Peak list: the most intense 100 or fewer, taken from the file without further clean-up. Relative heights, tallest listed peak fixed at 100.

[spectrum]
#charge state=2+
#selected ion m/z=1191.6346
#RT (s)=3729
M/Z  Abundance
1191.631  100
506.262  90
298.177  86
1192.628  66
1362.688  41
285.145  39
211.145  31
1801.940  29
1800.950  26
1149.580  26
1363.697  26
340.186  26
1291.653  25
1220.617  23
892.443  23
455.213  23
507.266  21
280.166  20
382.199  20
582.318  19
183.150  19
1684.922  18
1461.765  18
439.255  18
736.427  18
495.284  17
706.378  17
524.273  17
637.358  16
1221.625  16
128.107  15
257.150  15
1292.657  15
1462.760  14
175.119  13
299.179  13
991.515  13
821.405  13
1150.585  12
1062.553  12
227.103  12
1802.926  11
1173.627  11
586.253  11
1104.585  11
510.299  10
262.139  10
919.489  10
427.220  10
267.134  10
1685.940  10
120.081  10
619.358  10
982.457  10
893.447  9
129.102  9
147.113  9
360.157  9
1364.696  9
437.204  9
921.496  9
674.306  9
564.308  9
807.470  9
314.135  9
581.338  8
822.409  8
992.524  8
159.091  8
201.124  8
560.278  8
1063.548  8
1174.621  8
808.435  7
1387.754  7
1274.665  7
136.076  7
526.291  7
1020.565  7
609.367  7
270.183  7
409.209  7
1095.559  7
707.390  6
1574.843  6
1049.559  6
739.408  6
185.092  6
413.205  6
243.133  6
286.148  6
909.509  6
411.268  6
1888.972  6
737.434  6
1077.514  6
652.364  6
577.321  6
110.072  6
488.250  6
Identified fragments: 120.081 = immonium F, 128.107 = a1, 129.102 = y1-H2O, 147.113 = y1, 183.150 = int PL-CO, 185.092 = int SP, 201.124 = int LS, 211.145 = int PL, 227.103 = int EP, 243.133 = int EL, 257.150 = a2, 262.139 = y2, 267.134 = b2-H2O, 280.166 = int PLS-H2O, 285.145 = b2, 286.148 = b2 isotope, 298.177 = int PLS, 299.179 = int PLS isotope, 314.135 = int SPE, 340.186 = int EPL, 360.157 = int PFD, 382.199 = b3, 409.209 = y3, 413.205 = int DSLP, 427.220 = int EPLS, 439.255 = int PELV, 488.250 = y4-H2O, 495.284 = b4, 506.262 = y4, 507.266 = y4 isotope, 524.273 = int PLSPE, 564.308 = b5-H2O, 582.318 = b5, 637.358 = int PLSPEL, 706.378 = y6, 821.405 = y7, 822.409 = y7 isotope, 892.443 = y8, 893.447 = y8 isotope, 921.496 = b8, 991.515 = y9, 992.524 = y9 isotope, 1020.565 = b9, 1049.559 = y21^2+, 1062.553 = y10, 1063.548 = y10 isotope, 1149.580 = y11, 1150.585 = y11 isotope, 1191.631 = prec^2+, 1220.617 = y12, 1221.625 = y12 isotope, 1291.653 = y13, 1292.657 = y13 isotope, 1362.688 = y14, 1363.697 = y14 isotope, 1364.696 = y14 2nd isotope, 1461.765 = y15, 1462.760 = y15 isotope, 1574.843 = y16, 1800.950 = y18, 1801.940 = y18 isotope
Peptide call: (ac)-IEPLSPELVAAASAVADSLPFDK, 85% or another sequence or form, 15%
Calculated mass: 2381.2366 Da | Matched intensity: 74% | Bonds covered: 19 of 22 | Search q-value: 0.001 | Protein's organism: Homo sapiens | Stretches of unproven order: I1-E2, P6-E7, S18-L19

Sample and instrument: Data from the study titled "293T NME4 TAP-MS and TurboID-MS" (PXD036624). Taxon: Homo sapiens. Sample conditions: strain: HEK293T; material: cells; treatment: bait: NME4. Digestion: trypsin. Precursors were fragmented using HCD; instrument: Q Exactive HF.